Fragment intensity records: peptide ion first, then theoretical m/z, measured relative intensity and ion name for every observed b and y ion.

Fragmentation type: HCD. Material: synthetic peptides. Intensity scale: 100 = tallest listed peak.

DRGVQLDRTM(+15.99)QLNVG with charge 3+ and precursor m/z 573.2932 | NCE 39
• 175.1077[48] "y2"
• 272.1353[10] "b2"
• 278.6455[7] "b5^2+"
• 329.1568[11] "b3"
• 428.2252[35] "b4"
• 470.7516[16] "b8^2+"
• 521.2755[20] "b9^2+"
• 556.2838[33] "b5"
• 594.7932[83] "b10^2+"
• 645.8271[5] "y11^2+"
• 658.8224[100] "b11^2+"
• 669.3679[82] "b6"
• 715.3644[26] "b12^2+"
• 772.3859[49] "b13^2+"
• 784.3948[22] "b7"

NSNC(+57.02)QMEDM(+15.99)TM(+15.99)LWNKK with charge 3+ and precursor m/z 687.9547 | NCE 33
• 147.1128[69] "y1"
• 202.0822[100] "b2"
• 275.2078[28] "y2"
• 316.1252[26] "b3"
• 389.2507[71] "y3"
• 476.1558[9] "b4"
• 542.2699[11] "y8^2+"
• 575.3300[88] "y4"
• 599.7834[24] "y9^2+"
• 664.3047[25] "y10^2+"
• 729.8250[65] "y11^2+"
• 793.8542[8] "y12^2+"
• 835.4495[24] "y6"
• 873.8695[24] "y13^2+"
• 930.8910[13] "y14^2+"
• 936.4971[22] "y7"
• 1083.5326[11] "y8"
• 1198.5594[20] "y9"
• 1327.6021[11] "y10"

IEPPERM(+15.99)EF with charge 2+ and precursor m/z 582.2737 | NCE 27
• 166.0863[1] "y1"
• 243.1339[9] "b2"
• 340.1867[1] "b3"
• 412.6840[3] "y6^2+"
• 461.2104[100] "y7^2+"
• 499.7342[1] "b8^2+"
• 525.7317[1] "y8^2+"
• 598.2654[1] "y4"
• 727.3079[1] "y5"
• 824.3607[6] "y6"
• 921.4135[19] "y7"
• 1050.4561[1] "y8"

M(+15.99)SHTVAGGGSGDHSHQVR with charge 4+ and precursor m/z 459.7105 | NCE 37
• 175.1190[54] "y1"
• 274.1874[20] "y2"
• 341.4969[27] "y9^3+"
• 382.2015[46] "y6^2+"
• 402.2459[48] "y3"
• 468.2257[38] "y8^2+"
• 473.1813[26] "b4"
• 511.7418[36] "y9^2+"
• 539.3049[73] "y4"
• 540.2525[43] "y10^2+"
• 568.7632[56] "y11^2+"
• 597.2739[47] "y12^2+"
• 626.3369[100] "y5"
• 632.7925[28] "y13^2+"
• 763.3958[48] "y6"
• 935.4442[20] "y8"